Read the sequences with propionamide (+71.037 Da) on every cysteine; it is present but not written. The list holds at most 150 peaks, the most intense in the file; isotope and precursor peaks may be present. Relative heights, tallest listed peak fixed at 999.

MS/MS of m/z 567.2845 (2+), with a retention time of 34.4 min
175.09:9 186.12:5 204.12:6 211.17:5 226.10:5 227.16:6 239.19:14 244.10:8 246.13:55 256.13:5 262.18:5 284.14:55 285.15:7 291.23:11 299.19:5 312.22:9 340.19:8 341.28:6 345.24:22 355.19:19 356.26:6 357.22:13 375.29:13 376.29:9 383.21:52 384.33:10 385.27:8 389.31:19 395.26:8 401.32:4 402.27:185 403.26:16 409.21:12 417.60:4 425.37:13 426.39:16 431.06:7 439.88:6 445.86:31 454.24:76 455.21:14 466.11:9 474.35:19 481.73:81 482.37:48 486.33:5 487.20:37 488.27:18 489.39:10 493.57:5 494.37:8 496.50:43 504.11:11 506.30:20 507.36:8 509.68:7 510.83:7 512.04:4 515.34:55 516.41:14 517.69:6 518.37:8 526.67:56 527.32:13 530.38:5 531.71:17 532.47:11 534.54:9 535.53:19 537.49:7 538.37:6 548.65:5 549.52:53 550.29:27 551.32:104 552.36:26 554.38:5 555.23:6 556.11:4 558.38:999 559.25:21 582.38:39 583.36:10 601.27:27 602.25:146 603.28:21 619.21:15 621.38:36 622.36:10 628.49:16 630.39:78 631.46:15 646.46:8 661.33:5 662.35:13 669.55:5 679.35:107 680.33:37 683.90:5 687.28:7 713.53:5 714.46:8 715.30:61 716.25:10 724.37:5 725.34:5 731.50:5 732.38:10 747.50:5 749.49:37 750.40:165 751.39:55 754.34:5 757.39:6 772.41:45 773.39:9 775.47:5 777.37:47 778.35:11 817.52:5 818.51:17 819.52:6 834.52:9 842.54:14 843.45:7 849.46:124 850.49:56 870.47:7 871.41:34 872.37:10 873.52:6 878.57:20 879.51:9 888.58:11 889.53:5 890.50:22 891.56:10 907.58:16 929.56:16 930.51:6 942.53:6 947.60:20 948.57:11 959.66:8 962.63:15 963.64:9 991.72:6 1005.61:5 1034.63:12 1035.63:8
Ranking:
1) QDIM[Oxidation]DLGVAR, confident
PTMs: oxidation on M4
Molecular formula: C46H80N14O17S
Calculated monoisotopic mass: 1132.5547 Da
Mass error: -0.2 ppm
Intensity explained: 47%
Cleavages seen: 7 of 9
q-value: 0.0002
Precursor neutral mass: 1132.554 Da
Peak identities: 246.13 (y(2)), 345.24 (y(3)), 402.27 (y(4)), 515.34 (y(5)), 630.39 (y(6)), 777.37 (y(7)), 890.50 (y(8)), 445.86 (y(8)++), 487.20 (b(4)-NH3), 601.27 (b(5)-H2O), 602.25 (b(5)-NH3), 715.30 (b(6)-NH3), 772.41 (b(7)-NH3), 871.41 (b(8)-NH3), 558.38 (precursor-H2O++), 403.26 (y(4) M+1), 516.41 (y(5) M+1), 603.28 (b(5)-NH3 M+1), 631.46 (y(6) M+1), 716.25 (b(6)-NH3 M+1), 773.39 (b(7)-NH3 M+1), 778.35 (y(7) M+1), 872.37 (b(8)-NH3 M+1), 891.56 (y(8) M+1)

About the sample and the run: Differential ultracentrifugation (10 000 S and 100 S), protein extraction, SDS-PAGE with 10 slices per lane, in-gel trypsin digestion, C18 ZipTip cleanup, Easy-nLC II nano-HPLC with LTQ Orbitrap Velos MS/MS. Sample conditions: run type: fraction series; organism: Methanosaeta and Candidatus Velamenicoccus archaeovorus (enrichment culture); material: cells; medium: methanogenic medium with limonene as carbon source; extract: 10 000 S pellet (10kS cells); fraction: gel slice 04. The protein sample was treated with trypsin for digestion. The spectra come from LTQ Orbitrap Velos, and fragmentation was by CID. Fragment tolerance: 0.5 m/z.